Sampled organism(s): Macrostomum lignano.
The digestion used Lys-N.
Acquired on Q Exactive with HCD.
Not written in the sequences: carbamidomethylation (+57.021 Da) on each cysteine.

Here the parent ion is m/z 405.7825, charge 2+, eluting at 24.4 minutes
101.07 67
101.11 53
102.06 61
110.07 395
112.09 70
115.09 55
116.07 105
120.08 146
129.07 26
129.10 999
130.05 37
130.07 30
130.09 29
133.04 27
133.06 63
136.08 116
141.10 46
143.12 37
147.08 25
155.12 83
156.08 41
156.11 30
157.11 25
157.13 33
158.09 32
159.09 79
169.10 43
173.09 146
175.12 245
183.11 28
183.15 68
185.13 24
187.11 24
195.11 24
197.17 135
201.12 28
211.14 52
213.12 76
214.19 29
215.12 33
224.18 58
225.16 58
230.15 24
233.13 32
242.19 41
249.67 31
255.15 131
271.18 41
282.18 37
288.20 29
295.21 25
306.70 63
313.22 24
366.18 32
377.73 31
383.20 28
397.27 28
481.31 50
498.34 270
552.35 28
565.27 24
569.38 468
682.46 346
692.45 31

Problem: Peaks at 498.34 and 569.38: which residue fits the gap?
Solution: Between the peaks lies a gap of 71.04, matching alanine (A), for which the residue mass is 71.04.

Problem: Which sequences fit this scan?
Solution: KLAPIIR
ID confidence: 99%

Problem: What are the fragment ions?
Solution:
  175.12 y1
  288.20 y2
  498.34 y4
  249.67 y4(2+)
  569.38 y5
  682.46 y6
  242.19 b2
  313.22 b3
  157.11 y1-H2O
  158.09 y1-NH3
  271.18 y2-NH3
  481.31 y4-NH3
  552.35 y5-NH3
  224.18 b2-H2O
  225.16 b2-NH3
  295.21 b3-H2O
  101.11 a1
  214.19 a2
  397.27 prec-NH3(2+)
  282.18 int. LAP
  112.09 imm R-NH3

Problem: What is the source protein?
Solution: VWFD domain-containing protein (A0A1I8H5S9), residues 948 to 954; number of other genes with the same peptide: 14.

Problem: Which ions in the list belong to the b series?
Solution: b2 and b3.